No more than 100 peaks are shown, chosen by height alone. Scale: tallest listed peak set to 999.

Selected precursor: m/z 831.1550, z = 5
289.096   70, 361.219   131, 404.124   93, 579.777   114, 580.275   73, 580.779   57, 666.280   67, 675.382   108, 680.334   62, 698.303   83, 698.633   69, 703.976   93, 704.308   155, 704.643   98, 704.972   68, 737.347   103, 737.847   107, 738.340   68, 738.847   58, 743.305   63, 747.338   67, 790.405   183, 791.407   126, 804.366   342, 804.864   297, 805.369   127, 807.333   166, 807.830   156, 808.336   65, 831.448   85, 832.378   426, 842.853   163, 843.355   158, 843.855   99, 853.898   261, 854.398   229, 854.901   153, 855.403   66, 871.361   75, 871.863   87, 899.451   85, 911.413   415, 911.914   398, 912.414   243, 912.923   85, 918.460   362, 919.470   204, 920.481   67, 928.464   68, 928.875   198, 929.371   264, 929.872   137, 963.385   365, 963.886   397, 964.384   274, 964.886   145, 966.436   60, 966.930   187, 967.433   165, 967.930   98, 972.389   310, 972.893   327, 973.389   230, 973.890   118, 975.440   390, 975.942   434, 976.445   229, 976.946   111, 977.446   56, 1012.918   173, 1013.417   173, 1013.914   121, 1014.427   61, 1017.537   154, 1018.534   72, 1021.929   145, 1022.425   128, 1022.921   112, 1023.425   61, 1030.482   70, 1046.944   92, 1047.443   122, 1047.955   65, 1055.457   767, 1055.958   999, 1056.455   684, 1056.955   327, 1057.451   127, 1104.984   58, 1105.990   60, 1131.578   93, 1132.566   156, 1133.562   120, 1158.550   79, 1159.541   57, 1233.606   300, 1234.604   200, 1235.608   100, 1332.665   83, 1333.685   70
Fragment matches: 289.096 (C[Carbamidomethyl]Q internal), 404.124 (C[Carbamidomethyl]QD internal), 703.976 (y17^3), 704.308 (y17^3+i), 704.643 (y17^3+2i), 704.972 (y17^3+3i), 738.340 (y12-H2O^2), 738.847 (y12-H2O^2+i), 743.305 (b13^2), 747.338 (y12^2), 804.366 (y13^2), 804.864 (y13^2+i), 805.369 (y13^2+2i), 807.333 (b15^2), 807.830 (b15^2+i), 808.336 (b15^2+2i), 842.853 (b16^2), 843.355 (b16^2+i), 843.855 (b16^2+2i), 853.898 (y14^2), 854.398 (y14^2+i), 854.901 (y14^2+2i), 855.403 (y14^2+3i), 871.361 (b17^2), 871.863 (b17^2+i), 911.413 (y15^2), 911.914 (y15^2+i), 912.414 (y15^2+2i), 912.923 (y15^2+3i), 928.875 (b18^2), 929.371 (b18^2+i), 929.872 (b18^2+2i), 963.385 (b19-H2O^2), 963.886 (b19-H2O^2+i), 964.384 (b19-H2O^2+2i), 964.886 (b19-H2O^2+3i), 966.436 (y16-H2O^2), 966.930 (y16-NH3^2), 967.433 (y16-NH3^2+i), 967.930 (y16-NH3^2+2i), 972.389 (b19^2), 972.893 (b19^2+i), 973.389 (b19^2+2i), 973.890 (b19^2+3i), 975.440 (y16^2), 975.942 (y16^2+i), 976.445 (y16^2+2i), 976.946 (y16^2+3i), 1012.918 (b20-H2O^2), 1013.417 (b20-H2O^2+i), 1013.914 (b20-H2O^2+2i), 1021.929 (b20^2), 1022.425 (b20^2+i), 1022.921 (b20^2+2i), 1023.425 (b20^2+3i), 1046.944 (y17-NH3^2), 1047.443 (y17-NH3^2+i), 1055.457 (y17^2), 1055.958 (y17^2+i), 1056.455 (y17^2+2i), 1056.955 (y17^2+3i), 1104.984 (y18^2)
Peptide matches:
1. AQHC[Carbamidomethyl]SC[Carbamidomethyl]EAGFHLSGAAGDSVC[Carbamidomethyl]QDVNEC[Carbamidomethyl]ELYGQEGRPR: 99%
PTMs: carbamidomethylation on C4, carbamidomethylation on C6, carbamidomethylation on C21 and carbamidomethylation on C27 | Calculated mass: 4150.7374 Da | Mass error: +0.3 ppm | Protein: Fibulin-7 (FBLN7, Q53RD9) | Residues: 202-238 | Species: Homo sapiens | Order not fixed by the main ion series: A1-S13, G14-A15, E26-R37

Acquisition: The biological material was derived from Homo sapiens. Recorded for this sample: strain: SKOV3; material: exosomes from cell culture; health: epithelial ovarian cancer; method: Q Exactive LC-MS/MS. Protein digestion was performed with trypsin. Acquired with HCD fragmentation.